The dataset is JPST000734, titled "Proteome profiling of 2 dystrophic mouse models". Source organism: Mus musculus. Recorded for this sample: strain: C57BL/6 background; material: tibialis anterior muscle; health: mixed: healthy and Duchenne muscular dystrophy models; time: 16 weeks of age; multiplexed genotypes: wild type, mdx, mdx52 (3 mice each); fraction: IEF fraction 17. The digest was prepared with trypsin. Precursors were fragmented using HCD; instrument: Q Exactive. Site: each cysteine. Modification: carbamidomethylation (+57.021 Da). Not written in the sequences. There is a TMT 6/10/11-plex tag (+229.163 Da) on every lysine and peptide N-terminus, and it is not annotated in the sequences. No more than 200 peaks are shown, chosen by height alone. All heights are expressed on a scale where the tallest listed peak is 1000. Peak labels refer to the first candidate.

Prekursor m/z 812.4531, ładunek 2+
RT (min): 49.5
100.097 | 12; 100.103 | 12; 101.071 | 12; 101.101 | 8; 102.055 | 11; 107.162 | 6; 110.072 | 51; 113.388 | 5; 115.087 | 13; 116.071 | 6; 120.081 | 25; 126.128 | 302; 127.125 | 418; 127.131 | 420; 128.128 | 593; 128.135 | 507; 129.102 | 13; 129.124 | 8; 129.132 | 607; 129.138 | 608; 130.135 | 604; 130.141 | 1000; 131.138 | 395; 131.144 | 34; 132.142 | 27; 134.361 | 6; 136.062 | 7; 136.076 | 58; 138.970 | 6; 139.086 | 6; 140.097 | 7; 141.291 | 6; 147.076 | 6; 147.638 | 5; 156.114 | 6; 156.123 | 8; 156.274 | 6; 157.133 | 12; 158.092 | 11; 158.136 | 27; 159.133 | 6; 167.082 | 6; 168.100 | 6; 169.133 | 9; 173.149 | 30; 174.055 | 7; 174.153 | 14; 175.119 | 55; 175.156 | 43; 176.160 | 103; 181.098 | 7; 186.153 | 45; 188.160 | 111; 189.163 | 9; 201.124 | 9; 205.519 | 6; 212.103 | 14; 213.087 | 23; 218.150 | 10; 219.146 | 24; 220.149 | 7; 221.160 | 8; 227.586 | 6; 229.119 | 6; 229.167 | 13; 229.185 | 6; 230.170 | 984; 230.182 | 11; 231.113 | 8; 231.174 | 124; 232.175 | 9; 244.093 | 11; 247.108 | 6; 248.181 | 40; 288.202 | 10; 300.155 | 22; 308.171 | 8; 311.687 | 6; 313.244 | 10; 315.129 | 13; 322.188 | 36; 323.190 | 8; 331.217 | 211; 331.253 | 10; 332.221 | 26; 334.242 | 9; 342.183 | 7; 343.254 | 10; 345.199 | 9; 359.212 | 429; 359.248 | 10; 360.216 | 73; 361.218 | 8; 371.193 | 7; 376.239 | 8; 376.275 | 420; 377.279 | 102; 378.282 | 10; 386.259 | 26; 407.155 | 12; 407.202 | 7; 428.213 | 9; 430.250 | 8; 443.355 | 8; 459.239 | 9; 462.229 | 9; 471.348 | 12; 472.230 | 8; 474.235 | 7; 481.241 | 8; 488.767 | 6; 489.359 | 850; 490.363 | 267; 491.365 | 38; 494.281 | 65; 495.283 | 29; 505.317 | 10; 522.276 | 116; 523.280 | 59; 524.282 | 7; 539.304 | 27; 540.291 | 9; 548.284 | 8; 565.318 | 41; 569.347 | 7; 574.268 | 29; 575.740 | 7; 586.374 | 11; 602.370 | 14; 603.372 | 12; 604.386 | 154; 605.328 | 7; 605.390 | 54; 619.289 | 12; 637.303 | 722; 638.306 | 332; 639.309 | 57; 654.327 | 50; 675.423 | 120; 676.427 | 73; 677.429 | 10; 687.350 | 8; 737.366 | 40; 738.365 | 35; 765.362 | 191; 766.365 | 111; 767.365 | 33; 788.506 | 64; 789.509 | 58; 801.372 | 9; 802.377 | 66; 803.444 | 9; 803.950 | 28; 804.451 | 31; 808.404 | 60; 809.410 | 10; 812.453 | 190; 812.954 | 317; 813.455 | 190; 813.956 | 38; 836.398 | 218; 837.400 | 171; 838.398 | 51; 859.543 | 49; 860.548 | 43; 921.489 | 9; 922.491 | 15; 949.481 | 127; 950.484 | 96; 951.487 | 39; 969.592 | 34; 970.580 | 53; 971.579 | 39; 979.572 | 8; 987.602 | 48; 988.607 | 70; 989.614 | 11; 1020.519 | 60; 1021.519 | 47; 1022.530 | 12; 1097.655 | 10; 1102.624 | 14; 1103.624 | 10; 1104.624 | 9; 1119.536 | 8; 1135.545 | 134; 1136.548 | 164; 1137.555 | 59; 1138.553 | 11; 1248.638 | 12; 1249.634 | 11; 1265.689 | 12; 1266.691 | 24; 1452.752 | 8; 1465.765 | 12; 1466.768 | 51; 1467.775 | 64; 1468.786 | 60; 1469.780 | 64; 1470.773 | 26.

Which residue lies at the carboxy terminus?
The residue is lysine (K).

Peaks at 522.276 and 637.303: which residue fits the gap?
Subtraction gives 115.027, which matches the residue mass of aspartate (D) (115.027).

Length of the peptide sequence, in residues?
It has 10 residues.

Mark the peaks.
mz,ion
376.28,y1 +K
489.36,y2 +L
604.39,y3 +D
675.42,y4 +A
788.51,y5 +L
859.54,y6 +A
987.60,y7 +Q
1102.62,y8 +D
1265.69,y9 +Y
359.21,b1 +E
522.28,b2 +Y
637.30,b3 +D
765.36,b4 +Q
836.40,b5 +A
949.48,b6 +L
1020.52,b7 +A
1135.55,b8 +D
1248.64,b9 +L
359.25,y1-NH3
471.35,y2-H2O
586.37,y3-H2O
969.59,y7-H2O
970.58,y7-NH3
619.29,b3-H2O
331.22,a1
494.28,a2
737.37,a4
808.40,a5
921.49,a6
803.44,p-H2O(2+)
812.45,p(2+)
201.12,int(DL-CO)
229.12,int(DL)
244.09,int(DQ)
300.16,int(LAD)
315.13,int(DQA)
371.19,int(ALAD)
407.16,int(YDQ)
428.21,int(DQAL)
101.07,immonium Q
102.06,immonium E
136.08,immonium Y
230.17,cleaved tag
126.13,reporter ion
127.13,reporter ion
127.13,reporter ion
128.13,reporter ion
128.14,reporter ion
129.12,reporter ion
129.13,reporter ion
129.14,reporter ion
130.14,reporter ion
130.14,reporter ion
131.14,reporter ion
131.14,reporter ion
132.14,reporter ion 13C
231.17,cleaved tag 13C
232.18,cleaved tag 13C2
332.22,a1 13C
360.22,b1 13C
361.22,b1 13C2
377.28,y1 13C
378.28,y1 13C2
490.36,y2 13C
491.37,y2 13C2
495.28,a2 13C
523.28,b2 13C
524.28,b2 13C2
605.39,y3 13C
638.31,b3 13C
639.31,b3 13C2
676.43,y4 13C
677.43,y4 13C2
738.37,a4 13C
766.37,b4 13C
767.37,b4 13C2
789.51,y5 13C
809.41,a5 13C
812.95,p(2+) 13C
813.46,p(2+) 13C2
813.96,p(2+) 13C3
837.40,b5 13C
838.40,b5 13C2
860.55,y6 13C
950.48,b6 13C
951.49,b6 13C2
971.58,y7-NH3 13C
1021.52,b7 13C
1022.53,b7 13C2
1103.62,y8 13C
1104.62,y8 13C2
1136.55,b8 13C
1137.56,b8 13C2
1138.55,b8 13C3
1249.63,b9 13C

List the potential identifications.
EYDQALADLK
Confidence in the match: very strong, 99%
Could also be: n/a

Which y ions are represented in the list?
y1, y2, y3, y4, y5, y6, y7, y8 and y9.

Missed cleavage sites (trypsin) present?
No.

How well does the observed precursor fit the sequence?
That is an error of -0.3 ppm, since the calculated m/z is 812.4533.